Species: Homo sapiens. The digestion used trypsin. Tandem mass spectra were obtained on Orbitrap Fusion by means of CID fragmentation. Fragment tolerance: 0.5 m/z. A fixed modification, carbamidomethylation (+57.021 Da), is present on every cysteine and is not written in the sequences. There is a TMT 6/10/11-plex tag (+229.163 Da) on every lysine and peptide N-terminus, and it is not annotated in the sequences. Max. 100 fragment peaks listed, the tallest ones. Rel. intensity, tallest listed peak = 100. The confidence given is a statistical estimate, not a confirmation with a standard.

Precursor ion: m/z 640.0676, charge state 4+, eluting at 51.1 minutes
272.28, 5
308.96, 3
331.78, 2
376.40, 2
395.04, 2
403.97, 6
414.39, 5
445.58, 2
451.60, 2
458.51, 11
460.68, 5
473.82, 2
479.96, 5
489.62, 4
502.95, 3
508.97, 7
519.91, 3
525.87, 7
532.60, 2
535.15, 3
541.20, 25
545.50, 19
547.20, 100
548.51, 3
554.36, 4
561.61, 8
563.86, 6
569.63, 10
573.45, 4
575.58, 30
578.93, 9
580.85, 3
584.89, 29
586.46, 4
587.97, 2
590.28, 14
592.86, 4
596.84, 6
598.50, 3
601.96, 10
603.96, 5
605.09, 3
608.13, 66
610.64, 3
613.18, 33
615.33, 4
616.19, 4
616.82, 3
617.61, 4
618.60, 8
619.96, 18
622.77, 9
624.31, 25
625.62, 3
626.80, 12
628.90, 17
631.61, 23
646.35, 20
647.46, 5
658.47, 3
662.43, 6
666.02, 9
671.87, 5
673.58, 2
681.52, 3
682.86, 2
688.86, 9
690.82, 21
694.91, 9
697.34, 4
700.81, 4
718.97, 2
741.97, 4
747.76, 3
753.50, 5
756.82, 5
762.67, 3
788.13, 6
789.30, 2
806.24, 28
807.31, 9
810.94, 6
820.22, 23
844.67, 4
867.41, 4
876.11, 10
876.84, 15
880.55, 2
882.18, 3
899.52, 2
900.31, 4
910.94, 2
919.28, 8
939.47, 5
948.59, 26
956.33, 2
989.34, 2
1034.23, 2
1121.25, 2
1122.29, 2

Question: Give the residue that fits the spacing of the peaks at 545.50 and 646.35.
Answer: Observed difference: 100.85. Matching residue: threonine (T). Residue mass: 101.05.

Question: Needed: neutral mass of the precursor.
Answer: 2556.241 Da = 4 × (m/z − 1.00728).

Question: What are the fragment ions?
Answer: 272.28 = y(2), 458.51 = y(3), 545.50 = y(4), 646.35 = y(5), 806.24 = y(6), 948.59 = y(16)^2, 414.39 = b(2), 662.43 = b(4), 690.82 = b(10)^2, 820.22 = b(13)^2, 547.20 = b(13)^3, 876.84 = b(14)^2, 584.89 = b(14)^3, 613.18 = b(9)-H2O^2, 647.46 = y(5) 13C, 807.31 = y(6) 13C

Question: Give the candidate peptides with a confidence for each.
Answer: LAM(ox)TPTERPHGSDICTSWPR
Assignment confidence: firm, 99%

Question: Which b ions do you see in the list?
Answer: b2, b4, b10, b13 and b14.

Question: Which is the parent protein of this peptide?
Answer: Serine/threonine-protein kinase Nek9 (NEK9, Q8TD19), residues 682 to 701.

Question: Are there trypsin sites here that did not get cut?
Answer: Count: 0.

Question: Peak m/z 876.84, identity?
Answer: m/z 876.84 = b(14)^2; the first 14 residues (LAMTPTERPHGSDI), charge 2+.